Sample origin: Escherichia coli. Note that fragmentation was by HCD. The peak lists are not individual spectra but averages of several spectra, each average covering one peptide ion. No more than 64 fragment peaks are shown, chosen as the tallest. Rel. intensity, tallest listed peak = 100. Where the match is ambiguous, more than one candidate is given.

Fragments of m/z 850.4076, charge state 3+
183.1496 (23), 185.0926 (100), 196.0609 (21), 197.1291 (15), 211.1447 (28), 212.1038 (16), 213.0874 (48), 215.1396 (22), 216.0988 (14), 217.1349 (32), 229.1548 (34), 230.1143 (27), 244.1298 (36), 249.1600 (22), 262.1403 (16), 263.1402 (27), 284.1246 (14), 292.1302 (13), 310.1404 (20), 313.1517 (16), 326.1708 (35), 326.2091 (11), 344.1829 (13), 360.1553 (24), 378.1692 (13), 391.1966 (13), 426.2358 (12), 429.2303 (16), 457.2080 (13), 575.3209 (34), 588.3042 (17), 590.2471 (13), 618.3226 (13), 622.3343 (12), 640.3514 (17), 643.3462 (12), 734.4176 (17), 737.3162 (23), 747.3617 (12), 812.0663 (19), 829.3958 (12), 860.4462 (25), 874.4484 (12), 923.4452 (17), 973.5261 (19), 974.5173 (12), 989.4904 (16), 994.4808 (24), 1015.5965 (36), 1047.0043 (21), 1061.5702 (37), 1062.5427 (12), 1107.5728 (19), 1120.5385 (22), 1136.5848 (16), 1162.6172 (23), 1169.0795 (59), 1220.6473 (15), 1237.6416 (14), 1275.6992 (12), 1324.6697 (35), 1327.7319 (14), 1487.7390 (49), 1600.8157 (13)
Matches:
1. DPPFDTEFIYSTYILERAEDK: 0.99
PTMs: none
Formula: C117H169N25O39
Fragment ions: 185.0926 a2 | 1169.0795 y19^2+ | 1487.7390 y12 | 213.0874 b2 | 244.1298 y2-H2O | 1324.6697 y11 | 860.4462 y7 | 360.1553 internal PFD | 737.3162 internal PFDTEF | 1120.5385 y18^2+ | 1047.0043 y17^2+ | 310.1404 b3 | 812.0663 y20^3+ | 973.5261 y8 | 1136.5848 y9 | 989.4904 y16^2+ | 262.1403 y2 | 1237.6416 y10 | 378.1692 internal TEF | 1600.8157 y13 | 590.2471 internal PFDTE | 292.1302 b3-H2O | 618.3226 y5 | 457.2080 b4 | 874.4484 y14^2+ | 747.3617 y6 | 974.5173 y8 13C